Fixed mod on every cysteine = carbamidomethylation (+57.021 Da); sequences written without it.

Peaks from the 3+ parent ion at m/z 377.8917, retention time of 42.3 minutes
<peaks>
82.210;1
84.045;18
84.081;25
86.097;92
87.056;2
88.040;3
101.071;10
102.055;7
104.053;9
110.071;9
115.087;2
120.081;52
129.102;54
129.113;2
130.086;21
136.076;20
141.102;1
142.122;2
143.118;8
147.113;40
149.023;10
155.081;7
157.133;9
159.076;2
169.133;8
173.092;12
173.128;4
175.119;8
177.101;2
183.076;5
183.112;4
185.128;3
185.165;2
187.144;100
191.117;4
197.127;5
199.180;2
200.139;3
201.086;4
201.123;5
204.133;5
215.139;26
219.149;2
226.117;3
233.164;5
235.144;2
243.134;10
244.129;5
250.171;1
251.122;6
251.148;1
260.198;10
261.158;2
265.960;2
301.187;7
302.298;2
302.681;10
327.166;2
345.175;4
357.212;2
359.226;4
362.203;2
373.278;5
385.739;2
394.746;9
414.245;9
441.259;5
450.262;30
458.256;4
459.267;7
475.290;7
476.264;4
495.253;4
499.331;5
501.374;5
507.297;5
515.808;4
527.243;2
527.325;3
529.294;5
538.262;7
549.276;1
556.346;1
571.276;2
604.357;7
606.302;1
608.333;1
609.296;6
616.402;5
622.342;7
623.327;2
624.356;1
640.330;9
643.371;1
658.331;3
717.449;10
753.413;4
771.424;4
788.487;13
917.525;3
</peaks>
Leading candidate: TIEATDKILK [weak]; TLEATDKILK [weak]
The I/L forms fit the peaks equally well.
Neutral mass: 1130.653 Da
Assigned peaks for the first candidate: 84.045 [imm(E-H2O)], 84.081 [imm(K-NH3)], 86.097 [imm(L/I)], 88.040 [imm(D)], 102.055 [imm(E)], 129.102 [y1-H2O], 130.086 [y1-NH3], 147.113 [y1], 155.081 [AT-H2O internal], 173.092 [AT internal], 183.076 [EA-H2O internal], 187.144 [y3^2+], 197.127 [b2-H2O], 201.086 [EA internal], 215.139 [b2], 243.134 [IE internal], 244.129 [DK internal], 260.198 [y2], 327.166 [TDK-H2O internal], 345.175 [TDK internal], 357.212 [DKI internal], 359.226 [y6^2+], 373.278 [y3], 385.739 [y7-H2O^2+], 394.746 [y7^2+], 450.262 [y8-H2O^2+], 458.256 [TDKI internal], 459.267 [y8^2+], 501.374 [y4], 507.297 [y9-NH3^2+], 515.808 [y9^2+], 616.402 [y5], 717.449 [y6], 788.487 [y7], 917.525 [y8]

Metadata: Protease for the digest: trypsin.